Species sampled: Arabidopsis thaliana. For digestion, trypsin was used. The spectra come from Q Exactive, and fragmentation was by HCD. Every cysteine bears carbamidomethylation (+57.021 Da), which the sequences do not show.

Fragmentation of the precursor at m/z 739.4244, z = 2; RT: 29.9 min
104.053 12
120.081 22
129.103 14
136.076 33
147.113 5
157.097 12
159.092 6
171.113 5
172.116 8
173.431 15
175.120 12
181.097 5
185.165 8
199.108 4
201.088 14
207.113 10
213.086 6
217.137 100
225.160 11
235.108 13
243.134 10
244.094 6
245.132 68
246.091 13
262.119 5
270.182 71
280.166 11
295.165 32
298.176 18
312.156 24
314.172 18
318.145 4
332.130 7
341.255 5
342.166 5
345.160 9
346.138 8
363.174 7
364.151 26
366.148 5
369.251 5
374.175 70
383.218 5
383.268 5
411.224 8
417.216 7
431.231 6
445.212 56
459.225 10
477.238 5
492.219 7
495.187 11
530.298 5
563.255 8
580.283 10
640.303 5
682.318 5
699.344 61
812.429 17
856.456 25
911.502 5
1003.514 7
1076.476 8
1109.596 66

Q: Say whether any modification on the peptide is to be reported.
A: No, none.

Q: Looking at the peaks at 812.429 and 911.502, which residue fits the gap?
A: They sit 99.073 apart, and that matches valine (V) (residue mass 99.068).

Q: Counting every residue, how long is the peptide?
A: It has 15 residues.

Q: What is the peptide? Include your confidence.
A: GVLVPTVIPGSPADR
Confidence: 99%
Could also be: none in contention

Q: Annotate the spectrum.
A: b3 270.182, y11 1109.596, y7 699.344, int(VPT) 298.176, y8 812.429, a2 129.103, y1 175.120, b2 157.097, int(VPT-18) 280.166, a4 341.255, y9 911.502, b4 369.251, y7-17 682.318

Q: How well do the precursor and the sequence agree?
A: A theoretical m/z of 739.4223 puts the error at +2.9 ppm.